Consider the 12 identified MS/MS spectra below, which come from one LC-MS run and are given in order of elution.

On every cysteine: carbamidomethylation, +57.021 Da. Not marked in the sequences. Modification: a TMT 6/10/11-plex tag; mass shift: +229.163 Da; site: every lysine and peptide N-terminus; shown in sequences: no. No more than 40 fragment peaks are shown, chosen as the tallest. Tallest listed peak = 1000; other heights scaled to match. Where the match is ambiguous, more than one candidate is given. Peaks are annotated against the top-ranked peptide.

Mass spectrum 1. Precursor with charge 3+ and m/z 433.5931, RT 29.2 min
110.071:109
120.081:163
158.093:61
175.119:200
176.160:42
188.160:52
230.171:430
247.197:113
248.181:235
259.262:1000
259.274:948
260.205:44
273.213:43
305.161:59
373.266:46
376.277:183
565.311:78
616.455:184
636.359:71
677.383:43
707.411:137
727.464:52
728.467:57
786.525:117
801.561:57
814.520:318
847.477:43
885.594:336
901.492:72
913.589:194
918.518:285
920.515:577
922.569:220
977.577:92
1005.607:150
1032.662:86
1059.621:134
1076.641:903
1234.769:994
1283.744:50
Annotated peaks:
whole tag 230.171
b4-CH4SO 814.520
y6 922.569
y1 175.119
b5-CH4SO 913.589
F immonium 120.081
b5 977.577
y5 565.311
y1-NH3 158.093
y2-NH3 305.161
Leading candidate: M[Oxidation]KGSVFR, probability 0.90
Backbone bonds with an ion: 4 of 6
Organism: Bacillus subtilis
Measured neutral mass: 1297.757 Da

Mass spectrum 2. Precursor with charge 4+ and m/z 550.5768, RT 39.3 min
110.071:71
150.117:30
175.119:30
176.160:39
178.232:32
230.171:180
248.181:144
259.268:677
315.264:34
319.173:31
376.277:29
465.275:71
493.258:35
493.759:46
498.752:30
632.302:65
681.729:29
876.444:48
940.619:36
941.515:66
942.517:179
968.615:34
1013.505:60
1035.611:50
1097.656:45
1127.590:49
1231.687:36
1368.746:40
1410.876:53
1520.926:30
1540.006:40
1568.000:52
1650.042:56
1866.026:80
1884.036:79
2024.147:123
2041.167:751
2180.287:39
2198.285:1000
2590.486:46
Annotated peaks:
whole tag 230.171
H immonium 110.071
y6 632.302
b7 1568.000
b5 1097.656
a7 1540.006
y10 1368.746
a4 940.619
y9 1231.687
b4 968.615
y3 319.173
y1 175.119
Leading candidate: MKLHELKPSEGSR, probability 0.90
Backbone bonds with an ion: 6 of 12
Organism: Bacillus subtilis
Measured neutral mass: 2198.278 Da

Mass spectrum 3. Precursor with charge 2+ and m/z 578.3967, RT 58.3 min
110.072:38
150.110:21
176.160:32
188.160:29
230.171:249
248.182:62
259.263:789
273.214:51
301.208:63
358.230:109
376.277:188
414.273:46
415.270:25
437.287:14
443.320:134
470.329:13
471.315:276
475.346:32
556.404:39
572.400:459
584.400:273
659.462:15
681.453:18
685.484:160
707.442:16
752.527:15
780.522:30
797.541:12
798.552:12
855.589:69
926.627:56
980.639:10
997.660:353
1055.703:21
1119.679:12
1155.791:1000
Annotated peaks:
parent 1155.791
y3 572.400
b3 471.315
b4 584.400
whole tag 230.171
y1 376.277
y4 685.484
a3 443.320
b2 358.230
y6 855.589
b1 301.208
a1 273.214
a4 556.404
y2 475.346
b6 780.522
b5 681.453
a6 752.527
Leading candidate: AGILPVK, probability 0.99
Backbone bonds with an ion: 6 of 6
Organism: Bacillus subtilis
Measured neutral mass: 1154.779 Da

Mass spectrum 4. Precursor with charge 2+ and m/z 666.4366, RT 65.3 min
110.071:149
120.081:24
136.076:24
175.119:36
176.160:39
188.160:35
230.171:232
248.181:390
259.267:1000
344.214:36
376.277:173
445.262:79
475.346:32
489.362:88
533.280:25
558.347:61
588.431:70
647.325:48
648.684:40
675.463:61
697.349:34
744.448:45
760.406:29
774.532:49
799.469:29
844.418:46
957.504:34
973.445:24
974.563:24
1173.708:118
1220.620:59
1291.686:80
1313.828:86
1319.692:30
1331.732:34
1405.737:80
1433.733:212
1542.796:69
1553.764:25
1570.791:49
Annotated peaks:
whole tag 230.171
y1 376.277
b2 445.262
y3 588.431
y4 675.463
b3 558.347
y5 774.532
b5 744.448
b1 344.214
y2 475.346
Leading candidate: NTIVSLVK, probability 0.99
Backbone bonds with an ion: 7 of 7
Measured neutral mass: 1330.859 Da

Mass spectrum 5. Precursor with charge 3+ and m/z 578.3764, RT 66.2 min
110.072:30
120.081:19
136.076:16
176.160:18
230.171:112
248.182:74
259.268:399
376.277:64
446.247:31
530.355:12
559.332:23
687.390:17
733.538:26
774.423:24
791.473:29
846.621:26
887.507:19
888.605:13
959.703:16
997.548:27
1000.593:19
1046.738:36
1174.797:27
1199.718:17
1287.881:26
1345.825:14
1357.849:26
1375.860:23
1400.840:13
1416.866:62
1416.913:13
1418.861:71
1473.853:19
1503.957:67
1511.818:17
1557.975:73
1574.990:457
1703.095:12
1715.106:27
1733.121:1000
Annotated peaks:
parent 1733.121
whole tag 230.171
y1 376.277
y5 1046.738
b2 446.247
y6 1174.797
y2 733.538
y3 846.621
b8 1357.849
y7 1287.881
b5 774.423
b3 559.332
b6 887.507
b7 1000.593
b4 687.390
y4 959.703
y8 1416.913
Leading candidate: SELQSLLKK, probability 0.90
Backbone bonds with an ion: 8 of 8
Organism: Bacillus subtilis
Measured neutral mass: 1732.107 Da

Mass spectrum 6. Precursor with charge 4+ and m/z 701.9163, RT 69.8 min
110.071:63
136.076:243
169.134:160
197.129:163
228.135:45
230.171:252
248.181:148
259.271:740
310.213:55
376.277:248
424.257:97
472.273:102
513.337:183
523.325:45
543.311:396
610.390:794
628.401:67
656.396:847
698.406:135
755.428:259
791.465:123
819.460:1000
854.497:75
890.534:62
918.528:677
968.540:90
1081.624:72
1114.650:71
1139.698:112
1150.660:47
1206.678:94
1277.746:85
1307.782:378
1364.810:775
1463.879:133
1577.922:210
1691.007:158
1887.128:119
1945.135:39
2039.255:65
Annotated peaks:
b5 819.460
b4 656.396
y3 610.390
y9 1364.810
b6 918.528
b3 543.311
y8 1307.782
whole tag 230.171
y1 376.277
Y immonium 136.076
y11 1577.922
y2 513.337
internal VP 197.129
internal VP-CO 169.134
y12 1691.007
internal PAGKD 698.406
y10 1463.879
a5 791.465
y14 1887.128
y6 1139.698
b2 472.273
internal PVLN 424.257
b19-NH3^2 1206.678
b8 1114.650
a4 628.401
H immonium 110.071
a6 890.534
internal PVL 310.213
internal LN 228.135
internal PVLNV 523.325
Leading candidate: NQALYVPVLNVGPAGKDPHK, probability 0.99
Backbone bonds with an ion: 14 of 19
Organism: Bacillus subtilis
Measured neutral mass: 2803.636 Da

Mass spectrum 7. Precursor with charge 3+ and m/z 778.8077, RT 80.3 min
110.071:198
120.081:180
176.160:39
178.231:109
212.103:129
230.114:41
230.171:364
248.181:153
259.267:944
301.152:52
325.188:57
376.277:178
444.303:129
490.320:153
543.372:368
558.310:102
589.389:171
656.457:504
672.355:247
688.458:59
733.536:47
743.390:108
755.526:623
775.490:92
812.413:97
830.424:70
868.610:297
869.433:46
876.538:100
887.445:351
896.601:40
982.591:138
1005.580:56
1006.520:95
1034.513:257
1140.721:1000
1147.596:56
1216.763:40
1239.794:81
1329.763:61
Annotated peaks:
b5 755.526
b4 656.457
b3 543.372
whole tag 230.171
b6 868.610
H immonium 110.071
y1 376.277
y3 589.389
y2 490.320
b2 444.303
y6 876.538
y5 775.490
y10 1329.763
y4 688.458
internal PNL 325.188
y7 1005.580
b9 1216.763
Leading candidate: TLVIVIHPNLETSVVNK, probability 0.99
Backbone bonds with an ion: 14 of 16
Organism: Bacillus subtilis
Measured neutral mass: 2333.401 Da

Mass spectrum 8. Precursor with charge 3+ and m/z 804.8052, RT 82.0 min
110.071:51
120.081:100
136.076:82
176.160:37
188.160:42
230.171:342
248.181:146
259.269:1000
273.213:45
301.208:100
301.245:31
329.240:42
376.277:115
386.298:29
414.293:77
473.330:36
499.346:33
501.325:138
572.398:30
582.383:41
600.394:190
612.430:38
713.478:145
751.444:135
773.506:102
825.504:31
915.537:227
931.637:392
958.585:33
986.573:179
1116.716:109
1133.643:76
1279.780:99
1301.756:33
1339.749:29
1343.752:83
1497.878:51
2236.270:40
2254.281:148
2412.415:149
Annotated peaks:
y4 931.637
whole tag 230.171
b7 915.537
b4 600.394
b8 986.573
parent 2412.415
b5 713.478
b3 501.325
y1 376.277
y6 1116.716
F immonium 120.081
b1 301.208
y7 1279.780
Y immonium 136.076
b2 414.293
b9 1133.643
y9 1497.878
a1 273.213
b4-H2O 582.383
a3 473.330
a8 958.585
a4 572.398
a2 386.298
Leading candidate: ALSVLSDAFYGQPTKK, probability 0.99
Backbone bonds with an ion: 11 of 15
Organism: Bacillus subtilis
Measured neutral mass: 2411.394 Da

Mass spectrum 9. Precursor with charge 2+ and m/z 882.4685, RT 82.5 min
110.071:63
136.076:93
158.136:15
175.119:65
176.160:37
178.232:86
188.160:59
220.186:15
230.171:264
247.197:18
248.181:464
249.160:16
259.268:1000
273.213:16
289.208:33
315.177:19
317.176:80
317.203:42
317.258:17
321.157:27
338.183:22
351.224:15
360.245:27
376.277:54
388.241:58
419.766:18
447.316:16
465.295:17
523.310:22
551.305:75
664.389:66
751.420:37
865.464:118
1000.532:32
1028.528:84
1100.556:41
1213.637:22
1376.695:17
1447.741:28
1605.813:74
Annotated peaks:
whole tag 230.171
b6 865.464
Y immonium 136.076
b7 1028.528
b3 551.305
b4 664.389
y1 175.119
b2 388.241
b1 317.203
y8 1100.556
b5 751.420
a1 289.208
a7 1000.532
y11 1447.741
y2-NH3 321.157
a2 360.245
y9 1213.637
a3 523.310
y2 338.183
y10 1376.695
Leading candidate: SAYLSNYWVLYR, probability 0.99
Backbone bonds with an ion: 9 of 11
Organism: Bacillus subtilis
Measured neutral mass: 1762.922 Da

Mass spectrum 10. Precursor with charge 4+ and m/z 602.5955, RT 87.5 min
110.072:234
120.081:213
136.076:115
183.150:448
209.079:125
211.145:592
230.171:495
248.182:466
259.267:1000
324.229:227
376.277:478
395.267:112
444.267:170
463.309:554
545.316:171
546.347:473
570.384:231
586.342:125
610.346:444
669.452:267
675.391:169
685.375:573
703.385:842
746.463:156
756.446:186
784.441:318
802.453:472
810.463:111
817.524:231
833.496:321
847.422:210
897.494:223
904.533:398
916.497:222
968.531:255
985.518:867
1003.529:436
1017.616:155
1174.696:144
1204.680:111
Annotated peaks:
b8-H2O 985.518
b5 703.385
internal IP 211.145
b5-H2O 685.375
y2 463.309
whole tag 230.171
y1 376.277
y3-CH4SO 546.347
b6 802.453
internal IP-CO 183.150
y3 610.346
b8 1003.529
y7-CH4SO 904.533
y6-CH4SO 833.496
b6-H2O 784.441
y7 968.531
internal IPL 324.229
y6 897.494
b7 916.497
b3 545.316
b2 444.267
a5 675.391
y5-CH4SO 746.463
y8-CH4SO 1017.616
internal PLIA 395.267
y5 810.463
Leading candidate: DVTGTVNSIPLIASSIM[Oxidation]SK, probability 0.99
Backbone bonds with an ion: 12 of 18
Organism: Bacillus subtilis
Measured neutral mass: 2406.353 Da

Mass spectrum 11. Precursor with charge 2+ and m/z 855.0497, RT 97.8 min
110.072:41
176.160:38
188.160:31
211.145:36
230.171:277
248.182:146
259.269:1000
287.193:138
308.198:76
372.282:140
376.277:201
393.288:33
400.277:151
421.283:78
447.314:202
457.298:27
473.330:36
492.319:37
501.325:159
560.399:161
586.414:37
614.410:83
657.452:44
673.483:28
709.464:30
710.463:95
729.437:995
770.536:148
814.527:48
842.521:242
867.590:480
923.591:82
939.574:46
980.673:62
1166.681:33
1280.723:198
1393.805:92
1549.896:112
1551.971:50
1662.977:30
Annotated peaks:
b5 729.437
y6 867.590
whole tag 230.171
b6 842.521
y2 447.314
y1 376.277
y3 560.399
b3 501.325
b2 400.277
y5 770.536
a2 372.282
b1 287.193
b4 614.410
internal LPPI 421.283
internal LPP 308.198
y7 980.673
a6 814.527
b7 939.574
internal PPIIA 492.319
a4 586.414
a3 473.330
internal LP 211.145
y4 673.483
Leading candidate: GITLDLPPIIAK, probability 0.99
Backbone bonds with an ion: 11 of 11
Organism: Bacillus subtilis
Measured neutral mass: 1708.085 Da

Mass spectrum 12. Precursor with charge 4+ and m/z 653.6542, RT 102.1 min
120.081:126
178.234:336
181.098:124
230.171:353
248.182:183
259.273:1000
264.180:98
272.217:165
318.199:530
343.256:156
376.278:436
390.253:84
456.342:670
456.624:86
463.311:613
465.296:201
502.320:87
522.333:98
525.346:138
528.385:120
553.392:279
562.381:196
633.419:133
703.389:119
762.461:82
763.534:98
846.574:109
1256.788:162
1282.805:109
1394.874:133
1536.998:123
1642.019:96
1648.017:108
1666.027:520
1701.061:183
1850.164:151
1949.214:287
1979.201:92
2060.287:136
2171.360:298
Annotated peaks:
b2 456.342
y2 463.311
b11 1666.027
y1 376.278
whole tag 230.171
b3 553.392
y3 562.381
b1 343.256
b13 1850.164
y4 633.419
b10 1536.998
internal TKDE 703.389
b6-H2O 846.574
b11-H2O 1648.017
b5 763.534
b14 1979.201
y5 762.461
Leading candidate: LLPPLTVTKDEIAEAVSK, probability 0.99
Backbone bonds with an ion: 11 of 17
Organism: Bacillus subtilis
Measured neutral mass: 2610.588 Da

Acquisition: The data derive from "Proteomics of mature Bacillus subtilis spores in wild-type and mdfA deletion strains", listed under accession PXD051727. This one is from Bacillus subtilis PY79. Peptides were produced with trypsin as the protease. Instrument of acquisition: Orbitrap Fusion.